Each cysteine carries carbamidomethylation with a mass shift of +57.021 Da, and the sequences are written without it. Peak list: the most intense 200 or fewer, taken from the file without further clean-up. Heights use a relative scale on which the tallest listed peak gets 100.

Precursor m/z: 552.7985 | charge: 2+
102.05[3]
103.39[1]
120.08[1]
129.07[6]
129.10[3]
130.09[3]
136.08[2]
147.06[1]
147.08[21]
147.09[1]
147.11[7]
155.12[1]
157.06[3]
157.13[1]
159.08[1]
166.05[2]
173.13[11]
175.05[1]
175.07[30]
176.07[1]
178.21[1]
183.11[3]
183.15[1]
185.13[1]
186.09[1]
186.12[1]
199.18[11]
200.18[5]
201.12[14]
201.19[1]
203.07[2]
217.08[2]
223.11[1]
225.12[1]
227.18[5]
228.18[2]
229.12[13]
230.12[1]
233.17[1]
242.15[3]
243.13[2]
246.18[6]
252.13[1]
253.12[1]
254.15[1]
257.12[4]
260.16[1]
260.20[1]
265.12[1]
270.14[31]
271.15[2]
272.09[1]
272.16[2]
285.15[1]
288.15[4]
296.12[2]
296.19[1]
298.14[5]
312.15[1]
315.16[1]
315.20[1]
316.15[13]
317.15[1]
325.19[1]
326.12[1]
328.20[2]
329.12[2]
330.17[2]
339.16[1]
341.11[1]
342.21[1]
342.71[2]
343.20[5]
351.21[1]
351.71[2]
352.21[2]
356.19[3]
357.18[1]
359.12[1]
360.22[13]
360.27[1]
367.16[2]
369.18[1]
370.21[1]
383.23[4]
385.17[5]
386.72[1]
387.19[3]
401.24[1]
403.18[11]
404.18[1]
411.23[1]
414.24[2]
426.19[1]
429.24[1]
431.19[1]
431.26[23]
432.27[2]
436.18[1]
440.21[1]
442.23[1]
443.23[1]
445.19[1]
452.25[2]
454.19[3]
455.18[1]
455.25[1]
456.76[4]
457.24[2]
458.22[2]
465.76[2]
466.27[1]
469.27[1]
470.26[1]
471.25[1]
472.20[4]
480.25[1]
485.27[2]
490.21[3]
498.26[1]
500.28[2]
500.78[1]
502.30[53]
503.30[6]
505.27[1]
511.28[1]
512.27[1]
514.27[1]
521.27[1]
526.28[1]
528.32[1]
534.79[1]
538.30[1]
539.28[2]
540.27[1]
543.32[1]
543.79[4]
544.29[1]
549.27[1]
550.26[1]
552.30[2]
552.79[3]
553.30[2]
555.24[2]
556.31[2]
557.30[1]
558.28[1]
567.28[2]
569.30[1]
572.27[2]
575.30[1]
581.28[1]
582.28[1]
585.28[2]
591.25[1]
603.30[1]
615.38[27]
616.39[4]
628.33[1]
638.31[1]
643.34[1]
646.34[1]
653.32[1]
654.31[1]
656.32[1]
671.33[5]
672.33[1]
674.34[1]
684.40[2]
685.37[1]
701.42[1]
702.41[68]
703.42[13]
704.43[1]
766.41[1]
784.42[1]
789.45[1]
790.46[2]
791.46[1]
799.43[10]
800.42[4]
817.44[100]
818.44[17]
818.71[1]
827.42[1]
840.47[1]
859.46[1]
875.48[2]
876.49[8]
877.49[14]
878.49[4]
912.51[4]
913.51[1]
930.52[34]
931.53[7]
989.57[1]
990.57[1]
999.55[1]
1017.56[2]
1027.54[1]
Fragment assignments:
- y1-H2O, 129.10
- y1-NH3, 130.09
- a2, 147.08
- y1, 147.11
- b2-H2O, 157.06
- internal LA-CO, 157.13
- internal SL-CO, 173.13
- b2, 175.07
- b2 iso1, 176.07
- internal SL-H2O, 183.11
- internal LA, 185.13
- internal AN, 186.09
- internal SL, 201.12
- internal DS, 203.07
- internal LD, 229.12
- internal LD iso1, 230.12
- y2, 246.18
- internal SLA-H2O, 254.15
- internal AAN, 257.12
- a3, 260.16
- b3-H2O, 270.14
- b3-H2O iso1, 271.15
- internal SLA, 272.16
- internal ANV, 285.15
- b3, 288.15
- internal SLD-H2O, 298.14
- internal SLD, 316.15
- internal SLD iso1, 317.15
- y3-H2O, 342.21
- y7-H2O++, 342.71
- y3-NH3, 343.20
- y7++, 351.71
- internal AANV, 356.19
- y3, 360.22
- internal LAAN, 370.21
- b4-H2O, 385.17
- internal DSLA, 387.19
- b4, 403.18
- b4 iso1, 404.18
- y4-NH3, 414.24
- internal LDSL, 429.24
- y4, 431.26
- y4 iso1, 432.27
- y9-H2O++, 456.76
- y9++, 465.76
- y9++ iso1, 466.27
- b5-H2O, 472.20
- y5-NH3, 485.27
- b5, 490.21
- y10-H2O++, 500.28
- y10-H2O++ iso1, 500.78
- y5, 502.30
- y5 iso1, 503.30
- parent-H2O++, 543.79
- parent-NH3++, 544.29
- parent++, 552.79
- parent++ iso1, 553.30
- a6, 575.30
- b6-H2O, 585.28
- b6, 603.30
- y6, 615.38
- y6 iso1, 616.39
- a7, 646.34
- b7-H2O, 656.32
- b7, 674.34
- y7-H2O, 684.40
- y7, 702.41
- y7 iso1, 703.42
- y7 iso2, 704.43
- y8-H2O, 799.43
- y8-H2O iso1, 800.42
- y8, 817.44
- y8 iso1, 818.44
- y9-H2O, 912.51
- y9-H2O iso1, 913.51
- y9, 930.52
- y9 iso1, 931.53
- y10-H2O, 999.55
- y10, 1017.56
Putative peptide: SSLDSLAANVK - 99%
Molecular formula: C46H81N13O18
Error: +0.2 ppm
Matched intensity: 79%
Order not fixed by the main ion series: none

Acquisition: The spectra come from Orbitrap Fusion ETD, and fragmentation was by HCD. These are synthetic peptides, not a digest.